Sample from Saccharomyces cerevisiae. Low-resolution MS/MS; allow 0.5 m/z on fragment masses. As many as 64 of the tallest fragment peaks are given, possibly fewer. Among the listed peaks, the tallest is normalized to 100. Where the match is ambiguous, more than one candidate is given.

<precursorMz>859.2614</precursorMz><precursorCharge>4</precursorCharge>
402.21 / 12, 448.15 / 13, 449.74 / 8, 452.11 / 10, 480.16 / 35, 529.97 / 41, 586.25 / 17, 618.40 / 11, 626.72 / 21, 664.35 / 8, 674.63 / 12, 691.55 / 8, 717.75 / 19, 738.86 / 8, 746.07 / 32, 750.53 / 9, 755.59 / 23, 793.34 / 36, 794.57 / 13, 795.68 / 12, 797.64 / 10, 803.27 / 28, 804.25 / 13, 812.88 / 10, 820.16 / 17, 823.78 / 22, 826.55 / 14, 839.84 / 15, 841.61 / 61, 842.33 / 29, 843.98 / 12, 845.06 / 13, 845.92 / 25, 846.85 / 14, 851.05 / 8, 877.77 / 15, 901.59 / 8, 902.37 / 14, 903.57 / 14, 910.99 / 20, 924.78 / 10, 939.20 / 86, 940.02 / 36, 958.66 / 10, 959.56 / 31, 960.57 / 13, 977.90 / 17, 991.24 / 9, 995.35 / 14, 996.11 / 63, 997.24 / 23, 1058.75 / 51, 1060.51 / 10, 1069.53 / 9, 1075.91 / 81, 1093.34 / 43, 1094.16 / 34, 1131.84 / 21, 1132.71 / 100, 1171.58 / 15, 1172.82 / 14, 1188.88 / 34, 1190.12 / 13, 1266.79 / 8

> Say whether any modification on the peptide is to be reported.
Yes. Modification entry: a TMT 6/10/11-plex tag on the N-terminus, carbamidomethylation on C12, a TMT 6/10/11-plex tag on K20, a TMT 6/10/11-plex tag on K21 and a TMT 6/10/11-plex tag on K24.

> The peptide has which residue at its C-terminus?
K, lysine.

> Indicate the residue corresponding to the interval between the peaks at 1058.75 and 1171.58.
The distance between the peaks is 112.83, which fits the residue mass of leucine or isoleucine (L/I), 113.08.

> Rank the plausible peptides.
[TMT6plex]-FALGQGVGVILC[Carbamidomethyl]IGETLEEK[TMT6plex]K[TMT6plex]AGK[TMT6plex], probability 99%

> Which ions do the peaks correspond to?
939.20,y11^2
1075.91,y13^2
1058.75,b9
1188.88,y15^2
959.56,b8
803.27,b6
1171.58,b10
902.37,b7
845.06,y17^3
960.57,b8 iso1
804.25,b6 iso1
448.15,b2
674.63,y6^2
618.40,b4
958.66,y21^3
1266.79,y17^2 or b11-H2O
738.86,y7^2
664.35,y12^3
901.59,y10-H2O^2

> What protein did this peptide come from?
Triosephosphate isomerase (TPI1, P00942), residues 115 to 138.

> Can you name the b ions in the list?
b2, b4, b6, b7, b8, b9 and b10.

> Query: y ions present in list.
y6, y7, y11, y12, y13, y15, y17 and y21.

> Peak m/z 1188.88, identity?
The ion observed at m/z 1188.88 is y15^2. It represents the last 15 residues (ILCIGETLEEKKAGK), charge 2+.